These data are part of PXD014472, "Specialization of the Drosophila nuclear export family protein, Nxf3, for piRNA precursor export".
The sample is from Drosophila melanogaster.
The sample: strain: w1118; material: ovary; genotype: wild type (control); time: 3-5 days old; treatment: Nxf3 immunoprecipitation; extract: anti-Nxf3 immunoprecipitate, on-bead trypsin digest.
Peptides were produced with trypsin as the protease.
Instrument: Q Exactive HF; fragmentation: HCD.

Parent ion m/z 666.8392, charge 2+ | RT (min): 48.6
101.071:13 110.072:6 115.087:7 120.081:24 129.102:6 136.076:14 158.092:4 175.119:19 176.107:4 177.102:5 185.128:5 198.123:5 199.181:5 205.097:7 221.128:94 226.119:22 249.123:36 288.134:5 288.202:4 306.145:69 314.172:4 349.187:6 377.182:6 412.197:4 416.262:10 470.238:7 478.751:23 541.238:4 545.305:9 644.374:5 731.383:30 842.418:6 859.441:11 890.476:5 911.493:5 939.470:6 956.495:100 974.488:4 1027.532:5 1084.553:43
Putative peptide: TFGAPQWEQLR, probability 0.99
Modifications: none
Chemical formula: C61H89N17O17
Cleavages seen: 9 of 10
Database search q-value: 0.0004
Neutral mass: 1331.664 Da
Residues the ladder does not order: T1-F2
Ions assigned:
101.071 13 imm. Q
110.072 6 n/a
115.087 7 n/a
120.081 24 imm. F
129.102 6 n/a
136.076 14 n/a
158.092 4 y_1-NH3+
175.119 19 y_1+
176.107 4 n/a
177.102 5 int. FG-CO
185.128 5 n/a
198.123 5 int. PQ-CO
199.181 5 n/a
205.097 7 int. FG
221.128 94 a_2+
226.119 22 int. PQ
249.123 36 b_2+
288.134 5 b_3-H2O+
288.202 4 y_2+
306.145 69 b_3+
314.172 4 n/a
349.187 6 a_4+
377.182 6 b_4+
412.197 4 int. PQW
416.262 10 y_3+
470.238 7 y_7-NH3++
478.751 23 y_7++
541.238 4 int. PQWE
545.305 9 y_4+
644.374 5 n/a
731.383 30 y_5+
842.418 6 y_6-NH3+
859.441 11 y_6+
890.476 5 n/a
911.493 5 n/a
939.470 6 y_7-NH3+
956.495 100 y_7+
974.488 4 n/a
1027.532 5 y_8+
1084.553 43 y_9+